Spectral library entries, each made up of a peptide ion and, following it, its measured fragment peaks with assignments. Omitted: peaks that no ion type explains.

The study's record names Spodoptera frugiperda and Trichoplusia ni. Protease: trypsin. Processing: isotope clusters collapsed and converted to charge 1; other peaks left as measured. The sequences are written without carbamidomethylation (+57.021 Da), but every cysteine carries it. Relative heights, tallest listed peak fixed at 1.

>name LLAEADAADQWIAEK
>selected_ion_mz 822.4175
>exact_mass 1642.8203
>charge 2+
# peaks
[129.1024, 0.03] <y1-18>|[130.0867, 0.04] <y1-17>|[147.1129, 0.14] <y1>|[157.1342, 0.05] <int LA-28>|[159.0920, 0.03] <imm W>|[173.0925, 0.15] <int AE-28>|[185.1285, 0.14] <int LA>|[199.1809, 1.00] <a2>
[201.0876, 0.37] <int AE>|[227.1757, 0.87] <b2>|[244.0929, 0.04] <int DQ>|[258.1079, 0.06] <int ADA>|[258.1460, 0.06] <y2-18>|[272.1249, 0.17] <int AEA>|[276.1553, 0.05] <y2>|[298.2133, 0.30] <b3>
[314.1702, 0.13] <int LAE>|[329.1461, 0.03] <int ADAA>|[347.1924, 0.35] <y3>|[385.2087, 0.06] <int LAEA>|[387.1482, 0.06] <int AEAD>|[399.2617, 0.10] <a4>|[427.2556, 0.06] <b4>|[430.1726, 0.07] <int DQW>
[460.2771, 0.33] <y4>|[501.2077, 0.06] <int ADQW>|[595.3113, 0.04] <b6-18>|[646.3563, 0.31] <y5>|[757.3909, 0.11] <y6-17>|[774.4145, 0.26] <y6>|[889.4417, 0.45] <y7>|[960.4816, 0.56] <y8>
[1014.4995, 0.04] <y9-17>|[1031.5203, 0.53] <y9>|[1146.5428, 0.71] <y10>|[1217.5822, 0.77] <y11>|[1346.6219, 0.41] <y12>|[1417.6631, 0.41] <y13>
Reliability: confident, 99%

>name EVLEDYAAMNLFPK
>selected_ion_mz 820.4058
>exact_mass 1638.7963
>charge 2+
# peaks
[120.0809, 0.14] <imm F>|[129.1021, 0.07] <y1-18>|[147.1126, 0.13] <y1>|[201.1235, 1.00] <a2>|[211.1065, 0.15] <b2-18>|[229.1178, 0.62] <b2>|[243.1347, 0.33] <int LE>|[244.1658, 0.68] <y2>
[342.2018, 0.11] <b3>|[358.1630, 0.18] <int LED>|[391.2345, 0.33] <y3>|[749.3997, 0.20] <y6>|[891.4767, 0.47] <y8>|[1054.5519, 0.20] <y9>|[1169.5619, 0.32] <y10>|[1298.6003, 0.30] <y11>
Reliability: confident, 99%

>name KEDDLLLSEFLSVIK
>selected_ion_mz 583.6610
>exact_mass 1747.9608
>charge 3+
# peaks
[120.0812, 0.13] <imm F>|[129.1026, 0.08] <y1-18>|[147.1134, 0.10] <y1>|[185.1651, 0.03] <int VI-28>|[189.0864, 0.07] <int SE-28>|[201.1236, 0.11] <int LS>|[213.1590, 0.06] <int VI>|[215.1389, 0.07] <y4-17^2+>
[217.0817, 0.10] <int SE>|[229.1188, 0.19] <int DL>|[260.1955, 0.13] <y2>|[342.2020, 0.30] <int DLL>|[344.1448, 0.04] <int DDL>|[359.2673, 0.05] <y3>|[443.2495, 0.07] <int LLSE>|[446.2992, 0.26] <y4>
[470.1872, 0.06] <b4-18>|[488.1962, 0.12] <b4>|[559.3829, 0.22] <y5>|[573.2896, 0.05] <a5>|[601.2838, 0.62] <b5>|[686.3714, 0.18] <a6>|[696.3539, 0.14] <b6-18>|[706.4510, 0.63] <y6>
[714.3672, 1.00] <b6>|[817.4844, 0.05] <y7-18>|[827.4510, 0.20] <b7>|[835.4946, 0.29] <y7>|[904.5109, 0.07] <y8-18>|[914.4894, 0.05] <b8>|[922.5256, 0.93] <y8>|[1035.6099, 0.15] <y9>
[1043.5291, 0.13] <b9>
Reliability: confident, 99%

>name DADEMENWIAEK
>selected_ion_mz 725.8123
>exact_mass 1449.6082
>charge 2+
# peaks
[129.1027, 0.16] <y1-18>|[147.1123, 0.23] <y1>|[159.0764, 0.81] <a2>|[187.0714, 1.00] <b2>|[258.1454, 0.23] <y2-18>|[276.1570, 0.15] <y2>|[302.0999, 0.68] <b3>|[347.1942, 0.67] <y3>
[460.2815, 0.27] <y4>|[760.4048, 0.23] <y6>|[889.4396, 0.32] <y7>|[1020.4792, 0.57] <y8>|[1149.5157, 0.23] <y9>|[1264.5559, 0.22] <y10>
Reliability: confident, 99%